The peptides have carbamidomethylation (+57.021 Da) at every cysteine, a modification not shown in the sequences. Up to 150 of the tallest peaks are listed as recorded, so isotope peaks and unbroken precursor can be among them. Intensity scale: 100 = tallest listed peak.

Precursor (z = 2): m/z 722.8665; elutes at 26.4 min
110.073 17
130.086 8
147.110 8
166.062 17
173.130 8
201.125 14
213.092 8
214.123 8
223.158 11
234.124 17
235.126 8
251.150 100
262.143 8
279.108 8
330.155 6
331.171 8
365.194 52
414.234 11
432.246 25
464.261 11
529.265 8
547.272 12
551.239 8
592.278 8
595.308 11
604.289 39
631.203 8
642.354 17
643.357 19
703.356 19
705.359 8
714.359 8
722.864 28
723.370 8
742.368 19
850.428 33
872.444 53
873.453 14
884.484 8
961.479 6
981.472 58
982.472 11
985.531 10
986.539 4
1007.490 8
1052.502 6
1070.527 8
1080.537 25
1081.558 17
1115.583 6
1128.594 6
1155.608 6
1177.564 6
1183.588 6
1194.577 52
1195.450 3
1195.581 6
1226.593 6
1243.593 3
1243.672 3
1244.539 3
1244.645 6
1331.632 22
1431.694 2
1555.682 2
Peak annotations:
110.073	immonium H
130.086	y1-NH3
147.110	y1
223.158	a2
251.150	b2
262.143	y2
365.194	b3
414.234	y4-H2O
432.246	y4
464.261	b4
529.265	y5-H2O
547.272	y5
595.308	b5
604.289	y6
703.356	y7
714.359	parent-NH3++
722.864	parent++
723.370	parent++ isotope
742.368	b6
850.428	y8
981.472	y9
982.472	y9 isotope
1052.502	b10-H2O
1080.537	y10
1177.564	y11-NH3
1183.588	b11
1194.577	y11
1195.581	y11 isotope
1331.632	y12
Match: LHNVMFVGDGIDK (confidence 99%)
Intensity explained: 65%
Cleavages seen: 11 of 12
Protein's organism: Cicer arietinum
Observed mass: 1443.718 Da
Order not fixed by the main ion series: G10-I11

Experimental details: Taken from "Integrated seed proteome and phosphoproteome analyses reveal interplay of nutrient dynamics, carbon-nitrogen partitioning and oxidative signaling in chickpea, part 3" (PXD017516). Biological source: Cicer arietinum. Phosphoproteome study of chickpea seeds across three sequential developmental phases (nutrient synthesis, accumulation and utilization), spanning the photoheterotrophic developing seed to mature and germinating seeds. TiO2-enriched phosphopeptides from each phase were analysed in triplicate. Sample conditions: material: seed; extract: TiO2 phosphopeptide enrichment. For digestion, trypsin was used. Data acquired on TripleTOF 6600.